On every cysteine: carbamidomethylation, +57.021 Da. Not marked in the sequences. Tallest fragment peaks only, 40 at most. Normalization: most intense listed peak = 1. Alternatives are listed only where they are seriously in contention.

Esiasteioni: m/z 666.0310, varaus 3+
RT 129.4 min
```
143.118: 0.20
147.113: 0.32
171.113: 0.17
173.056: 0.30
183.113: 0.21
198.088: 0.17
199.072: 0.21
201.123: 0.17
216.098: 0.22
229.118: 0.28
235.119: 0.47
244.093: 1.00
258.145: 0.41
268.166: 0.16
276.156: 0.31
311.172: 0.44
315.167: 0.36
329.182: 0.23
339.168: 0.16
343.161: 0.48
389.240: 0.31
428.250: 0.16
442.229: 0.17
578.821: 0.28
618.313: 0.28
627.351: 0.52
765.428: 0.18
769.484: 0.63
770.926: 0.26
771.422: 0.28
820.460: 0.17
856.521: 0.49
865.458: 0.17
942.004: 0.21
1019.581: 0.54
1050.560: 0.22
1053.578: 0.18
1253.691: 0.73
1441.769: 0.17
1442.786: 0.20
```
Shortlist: {"LN(+0.98)GAVVSTPHYSPGLLIEK": 0.99}
Calculated mass: 1995.0677 Da
Precursor mass error: +1.7 ppm
Intensity explained: 73%
Precursor neutral mass: 1995.071 Da
Peak assignments:
```
143.118: 0.20 int. AV-CO
147.113: 0.32 y1
171.113: 0.17 int. AV
173.056: 0.30 int. N(+0.98)G
183.113: 0.21 ?
198.088: 0.17 ?
199.072: 0.21 ?
201.123: 0.17 a2
216.098: 0.22 ?
229.118: 0.28 b2
235.119: 0.47 int. PH
244.093: 1.00 int. N(+0.98)GA
258.145: 0.41 a3
268.166: 0.16 int. PGL
276.156: 0.31 y2
311.172: 0.44 ?
315.167: 0.36 ?
329.182: 0.23 ?
339.168: 0.16 b4-H2O
343.161: 0.48 int. N(+0.98)GAV
389.240: 0.31 y3
428.250: 0.16 ?
442.229: 0.17 ?
578.821: 0.28 y10²⁺
618.313: 0.28 ?
627.351: 0.52 y11²⁺
765.428: 0.18 ?
769.484: 0.63 y7
770.926: 0.26 y14²⁺
771.422: 0.28 y14²⁺ 13C
820.460: 0.17 y15²⁺
856.521: 0.49 y8
865.458: 0.17 ?
942.004: 0.21 y18²⁺
1019.581: 0.54 y9
1050.560: 0.22 ?
1053.578: 0.18 ?
1253.691: 0.73 y11
1441.769: 0.17 y13
1442.786: 0.20 ?
```

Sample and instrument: Biological source: Homo sapiens. Dissociation method: HCD.